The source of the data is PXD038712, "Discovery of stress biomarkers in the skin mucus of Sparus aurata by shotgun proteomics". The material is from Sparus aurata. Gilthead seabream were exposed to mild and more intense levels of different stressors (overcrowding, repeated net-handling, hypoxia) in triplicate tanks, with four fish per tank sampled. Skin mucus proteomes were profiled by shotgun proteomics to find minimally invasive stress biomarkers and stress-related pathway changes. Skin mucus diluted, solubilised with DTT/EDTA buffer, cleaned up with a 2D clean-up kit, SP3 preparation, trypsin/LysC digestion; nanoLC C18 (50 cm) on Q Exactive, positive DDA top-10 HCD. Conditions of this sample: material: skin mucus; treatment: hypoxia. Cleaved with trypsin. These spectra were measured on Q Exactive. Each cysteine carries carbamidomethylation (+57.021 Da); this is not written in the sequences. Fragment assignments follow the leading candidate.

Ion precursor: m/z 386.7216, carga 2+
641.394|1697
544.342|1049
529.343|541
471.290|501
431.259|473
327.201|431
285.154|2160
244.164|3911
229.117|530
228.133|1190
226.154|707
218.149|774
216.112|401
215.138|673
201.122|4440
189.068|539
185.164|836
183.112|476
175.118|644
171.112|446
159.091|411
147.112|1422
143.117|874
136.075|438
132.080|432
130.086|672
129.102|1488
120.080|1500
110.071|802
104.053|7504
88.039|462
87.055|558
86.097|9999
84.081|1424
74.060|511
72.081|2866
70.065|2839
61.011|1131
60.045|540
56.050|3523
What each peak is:
ion	m/z
y1 +K	147.112
y2 +P	244.164
y4 +NL	471.290
y6 +GI	641.394
b2 +MG	189.068
y1-H2O	129.102
y1-NH3	130.086
y2-H2O	226.154
int GI-CO	143.117
int GI	171.112
int IN	228.133
int GIN	285.154
immonium P	70.065
immonium K-NH3	84.081
immonium L/I	86.097
immonium N	87.055
immonium M	104.053
Likeliest peptide: MGINLPK - confident
Modified residues: none | Elemental formula: C34H61N9O9S | Theoretical neutral mass: 771.4313 Da | Explained intensity: 61% | Bond coverage: 5 of 6 | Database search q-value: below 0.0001 | Source protein: AHNAK nucleoprotein (AHNAK, A0A671VWS5) | Position in protein: 6043-6049 | Protein's organism: Sparus aurata